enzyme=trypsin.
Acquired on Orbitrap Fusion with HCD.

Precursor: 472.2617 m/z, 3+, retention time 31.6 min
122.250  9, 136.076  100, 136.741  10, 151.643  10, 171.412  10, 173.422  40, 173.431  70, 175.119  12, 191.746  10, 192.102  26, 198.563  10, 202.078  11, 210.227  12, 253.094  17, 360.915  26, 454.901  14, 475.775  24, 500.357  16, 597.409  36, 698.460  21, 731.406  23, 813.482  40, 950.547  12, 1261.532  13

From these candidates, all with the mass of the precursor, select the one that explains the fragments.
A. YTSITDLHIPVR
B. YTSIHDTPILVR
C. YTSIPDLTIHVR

B
Matching b and y ions: 3 for A, 7 for B and 3 for C.

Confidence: 99%
Fragment ions: Imm-Y (136.08); y7 (813.48); y5 (597.41); y8++ (475.78); y6 (698.46); int. HD (253.09); y4 (500.36); y8 (950.55); y1 (175.12)